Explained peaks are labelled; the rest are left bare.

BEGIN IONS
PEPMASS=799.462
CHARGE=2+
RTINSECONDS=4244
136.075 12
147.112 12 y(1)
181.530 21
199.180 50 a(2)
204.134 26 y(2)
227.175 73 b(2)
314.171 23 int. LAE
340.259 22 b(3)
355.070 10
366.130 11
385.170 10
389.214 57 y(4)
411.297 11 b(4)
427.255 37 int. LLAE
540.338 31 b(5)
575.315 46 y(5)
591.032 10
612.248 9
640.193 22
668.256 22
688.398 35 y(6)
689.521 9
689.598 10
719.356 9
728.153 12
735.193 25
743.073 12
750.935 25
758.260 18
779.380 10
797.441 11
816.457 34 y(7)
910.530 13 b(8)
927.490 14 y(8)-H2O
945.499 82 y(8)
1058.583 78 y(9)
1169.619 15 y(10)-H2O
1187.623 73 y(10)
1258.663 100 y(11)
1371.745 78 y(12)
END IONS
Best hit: ILLAELEQLK[Carboxymethyl]GQGK (0.75)

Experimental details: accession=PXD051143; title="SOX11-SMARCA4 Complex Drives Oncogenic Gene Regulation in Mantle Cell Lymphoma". The sample was obtained from Homo sapiens. Sample conditions: strain: JVM2; material: nuclear protein extract; genotype: BioID2 only (control); treatment: doxycycline 0.1 ug/mL and biotin 50 uM; time: 24 h; extract: streptavidin pull-down of biotinylated proteins. Digestion: trypsin. Data were collected with HCD fragmentation on Orbitrap Fusion Lumos.